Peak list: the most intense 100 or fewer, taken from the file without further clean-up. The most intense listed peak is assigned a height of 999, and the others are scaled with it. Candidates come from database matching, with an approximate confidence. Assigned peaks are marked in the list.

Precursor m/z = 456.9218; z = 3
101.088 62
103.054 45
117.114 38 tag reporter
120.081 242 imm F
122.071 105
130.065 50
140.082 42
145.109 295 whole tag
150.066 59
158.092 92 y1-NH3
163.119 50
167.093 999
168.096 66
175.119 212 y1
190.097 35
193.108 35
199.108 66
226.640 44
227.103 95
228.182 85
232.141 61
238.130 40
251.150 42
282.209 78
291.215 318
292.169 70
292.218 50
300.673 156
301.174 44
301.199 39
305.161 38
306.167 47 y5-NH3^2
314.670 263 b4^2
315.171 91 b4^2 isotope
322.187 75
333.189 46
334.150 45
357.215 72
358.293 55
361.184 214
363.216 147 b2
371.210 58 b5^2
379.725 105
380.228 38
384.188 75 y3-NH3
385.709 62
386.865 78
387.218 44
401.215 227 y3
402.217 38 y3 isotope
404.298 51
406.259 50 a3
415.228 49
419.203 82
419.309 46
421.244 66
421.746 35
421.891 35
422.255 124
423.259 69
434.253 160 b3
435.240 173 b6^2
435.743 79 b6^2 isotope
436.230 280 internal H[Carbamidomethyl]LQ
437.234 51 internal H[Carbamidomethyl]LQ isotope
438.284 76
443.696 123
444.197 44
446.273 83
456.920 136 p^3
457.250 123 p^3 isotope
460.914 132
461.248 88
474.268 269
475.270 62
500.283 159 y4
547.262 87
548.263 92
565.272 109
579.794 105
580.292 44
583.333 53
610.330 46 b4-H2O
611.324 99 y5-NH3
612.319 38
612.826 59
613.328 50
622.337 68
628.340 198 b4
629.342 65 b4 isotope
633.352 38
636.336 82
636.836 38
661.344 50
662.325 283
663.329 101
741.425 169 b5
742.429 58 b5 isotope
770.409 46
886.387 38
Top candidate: [iTRAQ4plex]-AFAH[Carbamidomethyl]LQVPER
ID confidence: fair
Also possible: none
Precursor neutral mass: 1367.744 Da

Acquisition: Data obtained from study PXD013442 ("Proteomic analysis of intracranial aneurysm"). This one is from Homo sapiens. The study examines the proteomic basis of intracranial aneurysm formation, rupture and subsequent cerebral vasospasm. Pooled brain vessel tissue and serum from three patient subgroups with intracranial aneurysm and a control group without cerebrovascular disorder were compared by iTRAQ labelling, with each run holding all four groups. Recorded for this sample: material: brain vessel tissue; groups in itraq mix: control and three intracranial aneurysm subgroups (pooled). Proteins were digested with trypsin. For these measurements the instrument was LTQ Orbitrap and fragmentation was done by HCD.